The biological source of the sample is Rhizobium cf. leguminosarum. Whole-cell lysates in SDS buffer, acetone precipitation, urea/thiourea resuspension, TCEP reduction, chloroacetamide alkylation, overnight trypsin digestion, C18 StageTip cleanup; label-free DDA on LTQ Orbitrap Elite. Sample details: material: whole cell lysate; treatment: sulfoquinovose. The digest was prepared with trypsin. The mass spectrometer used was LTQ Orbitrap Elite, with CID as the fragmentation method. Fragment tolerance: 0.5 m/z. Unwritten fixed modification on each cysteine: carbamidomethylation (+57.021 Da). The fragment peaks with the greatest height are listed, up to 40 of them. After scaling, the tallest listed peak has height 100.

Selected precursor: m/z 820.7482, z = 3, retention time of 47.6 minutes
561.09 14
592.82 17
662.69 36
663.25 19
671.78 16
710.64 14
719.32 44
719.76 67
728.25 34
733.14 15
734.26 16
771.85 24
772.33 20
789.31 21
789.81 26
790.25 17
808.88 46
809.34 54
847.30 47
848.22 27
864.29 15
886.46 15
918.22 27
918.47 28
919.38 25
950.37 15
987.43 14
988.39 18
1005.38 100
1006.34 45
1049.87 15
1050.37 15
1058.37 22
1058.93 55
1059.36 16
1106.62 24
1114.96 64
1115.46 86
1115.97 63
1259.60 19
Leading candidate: KISNNSEIAQVGTISANGDSEIGR (90%)
Formula: C100H170N32O40 | Theoretical neutral mass: 2459.2252 Da | Error: -1.0 ppm | Matched intensity: 50% | Bond coverage: 10 of 23 | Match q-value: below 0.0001 | From protein: Chaperonin GroEL (groL, A0A7Y2W4X6) | Observed mass: 2459.223 Da
Peaks accounted for:
ion	m/z
y5	561.09
b11^2+	592.82
b13^2+	671.78
b14-H2O^2+	719.32
b14^2+	728.25
y7	733.14
b15^2+	771.85
y8	847.30
y8 13C	848.22
b17^2+	864.29
b8	886.46
y9	918.47
b19^2+	950.37
y10-H2O	987.43
y10-NH3	988.39
y10	1005.38
y10 13C	1006.34
b21^2+	1058.93
b22^2+	1115.46